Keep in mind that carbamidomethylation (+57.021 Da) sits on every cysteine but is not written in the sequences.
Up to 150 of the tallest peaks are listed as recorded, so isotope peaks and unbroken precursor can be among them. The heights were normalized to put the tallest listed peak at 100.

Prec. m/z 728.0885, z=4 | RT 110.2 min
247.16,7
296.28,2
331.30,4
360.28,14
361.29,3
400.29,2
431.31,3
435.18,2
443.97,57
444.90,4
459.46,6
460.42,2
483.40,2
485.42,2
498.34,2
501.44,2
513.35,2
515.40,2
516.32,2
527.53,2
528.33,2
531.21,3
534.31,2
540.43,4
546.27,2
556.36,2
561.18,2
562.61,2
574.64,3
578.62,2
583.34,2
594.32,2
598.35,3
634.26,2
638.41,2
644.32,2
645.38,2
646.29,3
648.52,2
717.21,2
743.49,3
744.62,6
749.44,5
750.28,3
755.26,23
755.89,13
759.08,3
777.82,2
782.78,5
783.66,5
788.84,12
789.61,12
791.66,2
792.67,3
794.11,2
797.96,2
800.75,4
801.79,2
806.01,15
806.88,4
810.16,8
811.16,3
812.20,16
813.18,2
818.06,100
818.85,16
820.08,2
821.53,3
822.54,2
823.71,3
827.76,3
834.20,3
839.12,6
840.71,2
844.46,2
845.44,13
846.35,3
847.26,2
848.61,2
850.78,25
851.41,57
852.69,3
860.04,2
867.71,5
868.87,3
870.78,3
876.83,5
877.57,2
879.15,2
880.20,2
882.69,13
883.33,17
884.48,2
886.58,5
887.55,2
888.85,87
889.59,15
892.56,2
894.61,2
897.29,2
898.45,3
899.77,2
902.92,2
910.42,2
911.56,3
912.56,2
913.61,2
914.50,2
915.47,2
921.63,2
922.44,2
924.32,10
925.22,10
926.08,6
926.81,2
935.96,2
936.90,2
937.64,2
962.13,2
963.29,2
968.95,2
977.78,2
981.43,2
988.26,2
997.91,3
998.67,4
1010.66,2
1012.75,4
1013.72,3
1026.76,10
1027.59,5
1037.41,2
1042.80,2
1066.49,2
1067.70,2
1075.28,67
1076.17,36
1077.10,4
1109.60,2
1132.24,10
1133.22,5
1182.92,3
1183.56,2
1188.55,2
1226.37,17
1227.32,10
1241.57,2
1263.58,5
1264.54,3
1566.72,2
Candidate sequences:
- VM[+15.9949]LVSTNPGFNDMHDSFDPISEERR (confidence 0.99)
Modified residues: oxidation on M2
Chemical formula: C123H189N35O43S2
Theoretical neutral mass: 2908.3120 Da
Intensity explained: 47%
Cleavages seen: 12 of 24
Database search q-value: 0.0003
Organism: Bdellovibrio bacteriovorus
Order not shown by the fragments: V1-M2, N11-D12, M13-D18, P19-E23
Fragment annotation: 331.30 -> y2+, 886.58 -> y7+, 443.97 -> y7++, 810.16 -> y13++, 924.32 -> y15++, 997.91 -> y16++, 1026.76 -> y17++, 1075.28 -> y18++, 1132.24 -> y19++, 755.26 -> y19+++, 788.84 -> y20+++, 1226.37 -> y21++, 818.06 -> y21+++, 850.78 -> y22+++, 888.85 -> y23+++, 247.16 -> b2+, 360.28 -> b3+, 915.47 -> b9+, 898.45 -> b9-NH3+, 361.29 -> b3+ M+1, 887.55 -> y7+ M+1

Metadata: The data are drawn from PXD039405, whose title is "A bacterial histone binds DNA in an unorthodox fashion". Sample conditions: organism: Bdellovibrio bacteriovorus; material: cells; extract: sucrose gradient top fraction (soluble cytosolic proteins); method: LTQ Orbitrap Velos, CID, 120 min stepped gradient. The sample was digested using trypsin. Fragmentation technique: CID. MS2 resolution: low (0.5 m/z tolerance).